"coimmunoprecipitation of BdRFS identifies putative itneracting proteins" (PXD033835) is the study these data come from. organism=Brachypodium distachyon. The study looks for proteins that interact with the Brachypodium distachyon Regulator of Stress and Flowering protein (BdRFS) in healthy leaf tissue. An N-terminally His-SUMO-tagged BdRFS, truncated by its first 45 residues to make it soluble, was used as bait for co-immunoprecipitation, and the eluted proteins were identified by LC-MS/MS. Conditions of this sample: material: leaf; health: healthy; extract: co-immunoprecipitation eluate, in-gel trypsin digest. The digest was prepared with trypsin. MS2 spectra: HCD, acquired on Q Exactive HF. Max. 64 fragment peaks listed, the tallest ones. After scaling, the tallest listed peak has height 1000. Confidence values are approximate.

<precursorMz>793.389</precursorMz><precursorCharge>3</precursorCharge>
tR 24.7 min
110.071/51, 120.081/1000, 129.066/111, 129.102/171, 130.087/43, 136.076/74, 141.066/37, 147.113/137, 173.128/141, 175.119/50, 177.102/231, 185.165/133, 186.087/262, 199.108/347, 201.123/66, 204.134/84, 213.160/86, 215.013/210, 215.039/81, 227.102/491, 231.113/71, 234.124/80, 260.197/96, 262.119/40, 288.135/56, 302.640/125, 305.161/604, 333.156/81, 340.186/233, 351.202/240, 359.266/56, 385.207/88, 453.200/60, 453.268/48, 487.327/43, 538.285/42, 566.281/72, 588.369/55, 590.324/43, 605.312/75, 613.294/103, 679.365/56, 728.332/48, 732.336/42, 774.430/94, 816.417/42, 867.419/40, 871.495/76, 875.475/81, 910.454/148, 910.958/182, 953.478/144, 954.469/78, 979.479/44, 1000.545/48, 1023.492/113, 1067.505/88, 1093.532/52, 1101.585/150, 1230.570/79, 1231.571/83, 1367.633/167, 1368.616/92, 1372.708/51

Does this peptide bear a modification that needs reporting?
No, none.

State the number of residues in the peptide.
Peptide length = 21 residues.

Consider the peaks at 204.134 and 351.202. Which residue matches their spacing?
The difference is 147.068, which corresponds to phenylalanine (F), residue mass 147.068.

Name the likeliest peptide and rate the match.
AGGFPEPEIIHYNPKDFDFGK (prob. 0.99)

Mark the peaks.
immonium F = 120.081, a4+ = 305.161, b3+ = 186.087, y3+ = 351.202, internal PEI = 340.186, y15++ isotope = 910.958, y1-H2O+ = 129.102, y11+ = 1367.633, y15++ = 910.454, y8+ = 953.478, y1+ = 147.113, y17++ = 1023.492, b2+ = 129.066, y5+ = 613.294, y9+ = 1067.505, y2+ = 204.134, y10+ isotope = 1231.571, b4+ = 333.156, y10+ = 1230.570, immonium Y = 136.076, internal PEPEI = 566.281, internal PEPE = 453.200, internal PEPEII = 679.365, immonium H = 110.071, internal PEII = 453.268, y6+ = 728.332, y1-NH3+ = 130.087, internal GGF = 262.119

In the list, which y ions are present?
y1, y2, y3, y5, y6, y8, y9, y10, y11, y15 and y17.

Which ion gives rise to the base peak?
The ion immonium F accounts for m/z 120.081: the immonium ion of phenylalanine.

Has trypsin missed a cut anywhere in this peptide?
1 left uncut: after K15.

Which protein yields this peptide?
NAD-dependent epimerase/dehydratase domain-containing protein (LOC100821428, I1IIN2), residues 291 to 311.